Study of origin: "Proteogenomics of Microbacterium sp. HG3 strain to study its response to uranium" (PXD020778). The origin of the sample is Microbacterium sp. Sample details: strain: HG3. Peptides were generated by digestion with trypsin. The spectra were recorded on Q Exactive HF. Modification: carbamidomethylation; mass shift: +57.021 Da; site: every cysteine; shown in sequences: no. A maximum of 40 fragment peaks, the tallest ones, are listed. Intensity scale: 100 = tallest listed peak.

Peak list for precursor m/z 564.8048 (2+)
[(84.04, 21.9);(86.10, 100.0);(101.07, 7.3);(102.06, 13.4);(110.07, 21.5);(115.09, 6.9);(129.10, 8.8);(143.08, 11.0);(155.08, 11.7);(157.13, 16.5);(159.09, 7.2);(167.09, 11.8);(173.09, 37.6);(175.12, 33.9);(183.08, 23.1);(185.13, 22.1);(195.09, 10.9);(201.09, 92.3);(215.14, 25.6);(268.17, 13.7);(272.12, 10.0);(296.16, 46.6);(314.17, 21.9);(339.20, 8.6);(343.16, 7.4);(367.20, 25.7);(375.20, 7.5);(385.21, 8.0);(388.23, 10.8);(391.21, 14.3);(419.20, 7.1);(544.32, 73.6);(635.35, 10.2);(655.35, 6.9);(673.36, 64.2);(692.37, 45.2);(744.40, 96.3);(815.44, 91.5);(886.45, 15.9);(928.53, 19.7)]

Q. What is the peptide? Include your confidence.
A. EALAAEGVNVR
How sure: firm
Runners-up: none close

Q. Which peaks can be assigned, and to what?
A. [(84.04, "Imm-E-H2O"), (86.10, "Imm-L/I"), (102.06, "a_1"), (115.09, "int. AA-CO"), (143.08, "int. AA"), (157.13, "int. AL-CO"), (173.09, "a_2"), (175.12, "y_1"), (183.08, "b_2-H2O"), (185.13, "int. AL"), (201.09, "b_2"), (272.12, "int. AAE"), (296.16, "b_3-H2O"), (314.17, "b_3"), (367.20, "b_4-H2O"), (385.21, "b_4"), (388.23, "y_3"), (544.32, "y_5"), (655.35, "y_6-H2O"), (673.36, "y_6"), (744.40, "y_7"), (815.44, "y_8"), (928.53, "y_9")]
Looks chimeric with: EIGHGFLAER/2 at m/z 564.79, with y_3 375.20, y_5 635.35, y_6 692.37, y_8 886.45